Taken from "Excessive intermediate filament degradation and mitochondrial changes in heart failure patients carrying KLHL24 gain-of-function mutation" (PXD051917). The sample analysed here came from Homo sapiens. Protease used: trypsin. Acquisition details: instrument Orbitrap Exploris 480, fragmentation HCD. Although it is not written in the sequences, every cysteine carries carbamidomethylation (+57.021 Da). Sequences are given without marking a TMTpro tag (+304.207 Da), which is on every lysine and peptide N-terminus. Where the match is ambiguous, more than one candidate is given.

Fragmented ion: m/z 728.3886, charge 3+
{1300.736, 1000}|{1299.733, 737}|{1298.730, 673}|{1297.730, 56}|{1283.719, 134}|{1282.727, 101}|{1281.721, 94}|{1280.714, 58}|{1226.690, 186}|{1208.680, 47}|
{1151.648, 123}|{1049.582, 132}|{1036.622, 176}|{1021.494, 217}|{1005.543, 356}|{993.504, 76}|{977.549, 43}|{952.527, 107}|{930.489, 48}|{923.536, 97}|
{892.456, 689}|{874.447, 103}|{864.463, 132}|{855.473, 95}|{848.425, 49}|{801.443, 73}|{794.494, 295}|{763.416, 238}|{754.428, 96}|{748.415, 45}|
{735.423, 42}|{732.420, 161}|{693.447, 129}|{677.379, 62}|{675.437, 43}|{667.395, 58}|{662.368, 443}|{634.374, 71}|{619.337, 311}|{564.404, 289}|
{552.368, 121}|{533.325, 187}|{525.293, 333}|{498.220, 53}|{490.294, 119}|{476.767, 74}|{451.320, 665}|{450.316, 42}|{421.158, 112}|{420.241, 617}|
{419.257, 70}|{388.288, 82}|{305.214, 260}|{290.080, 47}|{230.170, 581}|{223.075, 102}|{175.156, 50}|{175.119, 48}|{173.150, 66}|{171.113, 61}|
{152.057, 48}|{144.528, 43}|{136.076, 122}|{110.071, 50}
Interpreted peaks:
m/z 305.214: intact tag
m/z 419.257: b(1)
m/z 451.320: y(1)
m/z 476.767: y(6)++
m/z 490.294: b(2)
m/z 498.220: internal PPTSD
m/z 525.293: y(7)++
m/z 552.368: y(2)
m/z 619.337: b(3)
m/z 667.395: y(3)
m/z 732.420: b(4)
m/z 754.428: y(4)
m/z 855.473: y(5)
m/z 874.447: b(5)-H2O
m/z 892.456: b(5)
m/z 952.527: y(6)
m/z 993.504: a(6)
m/z 1021.494: b(6)
m/z 1049.582: y(7)
What it could be:
1. NAELCEIPPTSDTK | 0.99
Mods: only the fixed ones; Formula: C81[13C]14H157N19[15N]4O32S; Matched intensity: 32%; Bond coverage: 13 of 13; Protein match: UBX domain-containing protein 4 (UBXN4, Q92575); Residues: 151-164; Residues whose order the peaks leave open: none
Looks chimeric with: DLETEIK, 2+, precursor 728.43. Ions: b(2) 533.325, y(2) 564.404, b(3) 662.368, y(3) 693.447, b(4) 763.416, y(4) 794.494, y(5) 923.536, b(6) 1005.543, y(6) 1036.622